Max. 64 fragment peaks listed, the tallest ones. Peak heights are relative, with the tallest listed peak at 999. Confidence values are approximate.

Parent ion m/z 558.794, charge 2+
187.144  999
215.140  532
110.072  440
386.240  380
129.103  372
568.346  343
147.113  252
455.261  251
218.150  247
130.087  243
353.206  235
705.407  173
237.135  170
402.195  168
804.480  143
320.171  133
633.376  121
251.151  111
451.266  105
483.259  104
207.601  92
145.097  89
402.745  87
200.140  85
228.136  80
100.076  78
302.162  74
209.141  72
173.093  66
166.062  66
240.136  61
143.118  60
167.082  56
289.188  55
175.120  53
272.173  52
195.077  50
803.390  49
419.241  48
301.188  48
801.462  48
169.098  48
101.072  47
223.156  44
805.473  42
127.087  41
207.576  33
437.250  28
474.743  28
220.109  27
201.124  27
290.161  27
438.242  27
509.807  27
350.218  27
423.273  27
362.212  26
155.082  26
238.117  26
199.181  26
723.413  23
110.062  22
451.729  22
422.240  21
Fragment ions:
y1	147.113
y2	218.150
y3	289.188
y4	386.240
y7	803.390
y7++	402.195
y8++	451.729
b2	215.140
b4	451.266
y1-H2O	129.103
y1-NH3	130.087
y2-H2O	200.140
y2-NH3	201.124
y5-H3PO4	455.261
y5-H3PO4++	228.136
y6-H3PO4	568.346
y7-H3PO4	705.407
y7-H3PO4++	353.206
y8-H3PO4	804.480
y8-H3PO4++	402.745
b6-H3PO4	633.376
b8-H3PO4	801.462
a2	187.144
a4	423.273
p-H3PO4++	509.807
internal PA	169.098
internal VH-CO	209.141
internal HL-CO	223.156
internal VH	237.135
internal PAA	240.136
internal HL	251.151
internal LVH	350.218
imm. H	110.072
Plausible peptides:
- TLVHLS(ph)PAAK | firm
PTMs: phosphorylation on S6
Calculated monoisotopic mass: 1115.5740 Da
Share of listed intensity explained: 80%
Bond coverage: 7 of 9
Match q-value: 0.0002
Protein match: DNA topoisomerase 2 (NCU06338, V5IMJ3)
Position in protein: 1896-1905
Residues whose order the peaks leave open: T1-L2, L5-S6

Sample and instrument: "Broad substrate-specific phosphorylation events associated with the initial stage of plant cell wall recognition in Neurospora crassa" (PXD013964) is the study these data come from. The sample was sourced from Neurospora crassa. Sample details: strain: FGSC 2489; genotype: wild type; medium: Vogel's salts, pre-grown on 2% sucrose; treatment: D-galacturonic acid + L-rhamnose; dose: 1 mM each; time: 2 minute; extract: IMAC phosphopeptide enrichment. Digestion of the proteins employed trypsin. These spectra were measured on Q Exactive.